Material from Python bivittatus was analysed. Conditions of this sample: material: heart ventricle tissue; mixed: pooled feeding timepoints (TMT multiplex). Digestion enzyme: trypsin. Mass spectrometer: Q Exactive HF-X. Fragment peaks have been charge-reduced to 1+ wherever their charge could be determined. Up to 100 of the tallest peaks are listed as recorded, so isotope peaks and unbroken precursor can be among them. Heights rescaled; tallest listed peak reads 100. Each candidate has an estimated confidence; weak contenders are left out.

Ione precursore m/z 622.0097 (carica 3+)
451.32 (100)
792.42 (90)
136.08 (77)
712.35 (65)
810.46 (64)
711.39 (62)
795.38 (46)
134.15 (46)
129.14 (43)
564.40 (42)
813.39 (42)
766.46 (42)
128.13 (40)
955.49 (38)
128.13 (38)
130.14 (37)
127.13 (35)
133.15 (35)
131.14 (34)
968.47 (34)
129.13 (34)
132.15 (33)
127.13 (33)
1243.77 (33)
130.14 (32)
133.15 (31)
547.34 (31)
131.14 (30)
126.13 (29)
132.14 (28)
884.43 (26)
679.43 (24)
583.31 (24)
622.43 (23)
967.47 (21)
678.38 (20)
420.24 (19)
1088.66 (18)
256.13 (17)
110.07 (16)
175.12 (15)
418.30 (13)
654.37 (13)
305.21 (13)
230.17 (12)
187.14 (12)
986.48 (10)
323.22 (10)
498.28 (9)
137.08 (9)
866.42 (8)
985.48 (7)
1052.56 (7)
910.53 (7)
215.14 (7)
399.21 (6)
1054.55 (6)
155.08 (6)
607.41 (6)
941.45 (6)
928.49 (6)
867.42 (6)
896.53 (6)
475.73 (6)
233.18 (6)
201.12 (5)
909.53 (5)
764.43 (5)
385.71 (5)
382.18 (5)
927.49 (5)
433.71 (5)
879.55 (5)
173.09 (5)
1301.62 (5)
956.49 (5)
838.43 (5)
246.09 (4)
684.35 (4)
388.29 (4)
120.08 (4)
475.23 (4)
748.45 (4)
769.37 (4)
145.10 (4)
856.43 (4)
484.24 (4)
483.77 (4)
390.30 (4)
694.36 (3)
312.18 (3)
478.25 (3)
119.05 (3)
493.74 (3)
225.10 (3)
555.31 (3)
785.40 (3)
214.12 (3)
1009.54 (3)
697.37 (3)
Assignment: [TMTpro]-LEMNYVVGGVVSHR, probability 0.99
PTMs: a TMTpro tag on the N-terminus
Molecular formula: C76[13C]7H135N21[15N]2O23S
Precursor mass error: +4.0 ppm
Intensity explained: 57%
Bond coverage: 12 of 13
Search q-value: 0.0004
Protein's organism: Python bivittatus
Observed mass: 1863.007 Da
Stretches of unproven order: G9-V10
Ions assigned: H immonium = 110.07 | tag reporter = 126.13 | tag reporter = 127.13 | tag reporter = 127.13 | tag reporter = 128.13 | tag reporter = 128.13 | tag reporter = 129.13 | tag reporter = 129.14 | tag reporter = 130.14 | tag reporter = 130.14 | tag reporter = 131.14 | tag reporter = 131.14 | tag reporter = 132.14 | tag reporter = 132.15 | tag reporter = 133.15 | tag reporter = 133.15 | tag reporter = 134.15 | Y immonium = 136.08 | Y immonium isotope = 137.08 | y1 = 175.12 | VGG internal = 214.12 | whole tag = 305.21 | y2 = 312.18 | y3-17 = 382.18 | a1 = 390.30 | y3 = 399.21 | b1 = 418.30 | y4 = 498.28 | b2 = 547.34 | y6 = 654.37 | b3 = 678.38 | y7-17 = 694.36 | y7 = 711.39 | a4 = 764.43 | b4 = 792.42 | y8 = 810.46 | y9 = 909.53 | a5 = 927.49 | b5 = 955.49 | b5 isotope = 956.49 | b6 = 1054.55